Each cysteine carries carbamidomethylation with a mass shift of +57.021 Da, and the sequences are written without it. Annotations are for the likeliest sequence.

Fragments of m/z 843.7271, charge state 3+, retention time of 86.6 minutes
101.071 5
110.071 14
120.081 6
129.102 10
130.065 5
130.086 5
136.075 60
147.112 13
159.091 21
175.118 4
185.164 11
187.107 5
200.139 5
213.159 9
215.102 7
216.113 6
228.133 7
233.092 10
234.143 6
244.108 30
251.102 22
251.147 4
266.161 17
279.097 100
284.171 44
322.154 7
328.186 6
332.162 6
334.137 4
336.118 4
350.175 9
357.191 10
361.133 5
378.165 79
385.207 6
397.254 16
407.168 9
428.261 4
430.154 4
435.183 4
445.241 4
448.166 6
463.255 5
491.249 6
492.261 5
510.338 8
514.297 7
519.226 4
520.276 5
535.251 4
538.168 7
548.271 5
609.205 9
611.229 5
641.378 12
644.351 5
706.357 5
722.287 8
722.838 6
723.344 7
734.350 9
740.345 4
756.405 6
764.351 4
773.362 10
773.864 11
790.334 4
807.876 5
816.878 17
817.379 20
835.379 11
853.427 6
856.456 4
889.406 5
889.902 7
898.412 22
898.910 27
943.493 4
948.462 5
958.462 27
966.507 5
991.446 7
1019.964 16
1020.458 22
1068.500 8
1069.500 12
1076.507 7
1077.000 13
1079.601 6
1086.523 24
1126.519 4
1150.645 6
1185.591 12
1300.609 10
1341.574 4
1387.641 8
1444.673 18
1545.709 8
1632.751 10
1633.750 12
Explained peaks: 147.112 y(1) | 284.171 y(2) | 397.254 y(3) | 510.338 y(4) | 641.378 y(5) | 756.405 y(6) | 958.462 y(8) | 1086.523 y(9) | 1185.591 y(10) | 1300.609 y(11) | 1387.641 y(12) | 1444.673 y(13) | 722.838 y(13)²⁺ | 1545.709 y(14) | 773.362 y(14)²⁺ | 1632.751 y(15) | 816.878 y(15)²⁺ | 898.412 y(16)²⁺ | 991.446 y(17)²⁺ | 1019.964 y(18)²⁺ | 1076.507 y(19)²⁺ | 279.097 b(2) | 378.165 b(3) | 491.249 b(4) | 548.271 b(5) | 734.350 b(6) | 129.102 y(1)-H2O | 130.086 y(1)-NH3 | 266.161 y(2)-H2O | 1069.500 y(9)-NH3 | 535.251 y(9)-NH3²⁺ | 764.351 y(14)-H2O²⁺ | 807.876 y(15)-H2O²⁺ | 889.406 y(16)-H2O²⁺ | 889.902 y(16)-NH3²⁺ | 251.102 a(2) | 463.255 a(4) | 520.276 a(5) | 706.357 a(6) | 185.164 internal-VL-CO | 187.107 internal-DV-CO | 200.139 internal-VQ-CO | 213.159 internal-VL | 215.102 internal-DV | 216.113 internal-GW-CO | 228.133 internal-VQ | 244.108 internal-GW | 328.186 internal-DVL | 357.191 internal-LGW | 361.133 internal-TGSD | 385.207 internal-DVLG | 407.168 internal-GWY | 101.071 immonium Q | 110.071 immonium H | 136.075 immonium Y | 159.091 immonium W | 723.344 y(13)²⁺ M+1 | 773.864 y(14)²⁺ M+1 | 817.379 y(15)²⁺ M+1 | 898.910 y(16)²⁺ M+1 | 1020.458 y(18)²⁺ M+1 | 1077.000 y(19)²⁺ M+1 | 1633.750 y(15) M+1
Candidates:
- YDVLGWYSTGSDVQDSDMLIHK, probability 0.99
Modified residues: none; Calculated monoisotopic mass: 2528.1530 Da; Mass error: +2.6 ppm; Share of listed intensity explained: 82%; Bond coverage: 19 of 21; Source protein: COP9 signalosome complex subunit 6 (AXG93_1774s1460, A0A176W4C4); Location: 89-110; Taxon: Marchantia polymorpha; Stretches of unproven order: Y1-D2, D15-S16

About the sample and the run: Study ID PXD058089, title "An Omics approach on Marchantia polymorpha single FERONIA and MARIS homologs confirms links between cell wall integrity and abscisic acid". Sample organism: Marchantia polymorpha. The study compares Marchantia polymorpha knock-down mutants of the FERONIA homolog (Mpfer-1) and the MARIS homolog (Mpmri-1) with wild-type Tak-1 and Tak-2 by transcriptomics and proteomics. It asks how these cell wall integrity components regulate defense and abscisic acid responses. Sample details: run type: fraction series; material: thallus with rhizoids; pooled conditions: Tak-1, Tak-2, Mpfer-1, Mpmri-1; extract: strong cation exchange fractionation; fraction: SCX fraction 7. Digest: trypsin. Fragment spectra were generated by HCD and measured on Q Exactive Plus.